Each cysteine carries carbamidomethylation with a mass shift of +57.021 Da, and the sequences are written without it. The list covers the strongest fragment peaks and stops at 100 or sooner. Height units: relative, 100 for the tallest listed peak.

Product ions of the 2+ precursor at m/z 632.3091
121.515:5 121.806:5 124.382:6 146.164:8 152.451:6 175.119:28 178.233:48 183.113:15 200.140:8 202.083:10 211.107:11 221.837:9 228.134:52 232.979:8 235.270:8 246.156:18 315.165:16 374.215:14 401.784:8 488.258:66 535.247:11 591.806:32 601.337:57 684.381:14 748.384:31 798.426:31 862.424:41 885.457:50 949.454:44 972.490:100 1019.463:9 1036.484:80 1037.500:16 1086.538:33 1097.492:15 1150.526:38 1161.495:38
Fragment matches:
| m/z | ion |
|---|---|
| 175.119 | y(1) |
| 246.156 | y(2) |
| 374.215 | y(3) |
| 488.258 | y(4) |
| 601.337 | y(5) |
| 748.384 | y(6) |
| 862.424 | y(7) |
| 949.454 | y(8) |
| 1036.484 | y(9) |
| 1150.526 | y(10) |
| 228.134 | b(2) |
| 315.165 | b(3) |
| 684.381 | y(6)-CH4SO |
| 798.426 | y(7)-CH4SO |
| 885.457 | y(8)-CH4SO |
| 972.490 | y(9)-CH4SO |
| 1019.463 | y(9)-NH3 |
| 211.107 | b(2)-NH3 |
| 200.140 | a(2) |
| 202.083 | internal NS |
Matches:
- INSSNM[Oxidation]LNQAR (confidence 0.99)
Monoisotopic mass: 1262.6037 Da | Precursor error: -0.1 ppm | Cleavages seen: 10 of 10 | From protein: V-type proton ATPase subunit E (LOC113499397, A0A7E5W4T6) | Species: Trichoplusia ni | Observed mass: 1262.604 Da | Order not fixed by the main ion series: none

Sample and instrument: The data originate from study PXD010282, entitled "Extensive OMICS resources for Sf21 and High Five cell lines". The study covers Spodoptera frugiperda and Trichoplusia ni. Sample conditions: strain: High Five; material: cells; extract: tryptic peptides, high pH reversed-phase prefractionated; method: MaxQuant Andromeda peak list, HCD FTMS. Proteolysis: trypsin. Note that fragments of known charge are reported as if singly charged.